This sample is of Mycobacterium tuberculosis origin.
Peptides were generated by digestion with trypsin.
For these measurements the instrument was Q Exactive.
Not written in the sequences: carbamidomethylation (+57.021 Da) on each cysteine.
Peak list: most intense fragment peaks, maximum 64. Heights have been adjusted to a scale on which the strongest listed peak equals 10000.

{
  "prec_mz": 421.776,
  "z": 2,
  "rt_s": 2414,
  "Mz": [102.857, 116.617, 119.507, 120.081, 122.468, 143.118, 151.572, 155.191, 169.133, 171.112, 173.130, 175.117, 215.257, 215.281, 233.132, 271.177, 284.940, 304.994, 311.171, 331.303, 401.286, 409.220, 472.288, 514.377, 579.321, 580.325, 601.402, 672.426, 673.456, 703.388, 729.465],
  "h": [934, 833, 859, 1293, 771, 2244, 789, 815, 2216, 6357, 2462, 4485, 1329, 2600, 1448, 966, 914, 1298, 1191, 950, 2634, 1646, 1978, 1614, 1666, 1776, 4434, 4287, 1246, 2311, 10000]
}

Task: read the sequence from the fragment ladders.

At charge 2+, a precursor m/z of 421.776 gives a neutral mass of 841.537 Da.

Start at 19.018 (water plus a proton) and follow the y series from the C-terminus:
y1 175.117: +156.099 = R
y3 401.286: +226.169 = possibly L/I + L/I
y4 514.377: +113.091 = L/I
y5 601.402: +87.025 = S
y? 729.465: +128.063 = a gap (could be Q, or A + G, in either order)
Difference between MH+ and the last y ion: 113.08 = L/I

That gives L[gap 128.063]SL[gap 226.169]R; these steps do not settle the rest. I and L are not distinguished.

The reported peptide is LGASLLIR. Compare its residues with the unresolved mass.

128.063 = GA (calculated 128.059)
226.169 = LI (calculated 226.168)
Total: 841.539 Da calculated, 841.537 Da from the precursor.

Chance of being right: 0.99
Assigned peaks:
175.117: y1
401.286: y3
514.377: y4
601.402: y5
729.465: y7
171.112: b2
271.177: y2-NH3
311.171: b4-H2O
143.118: a2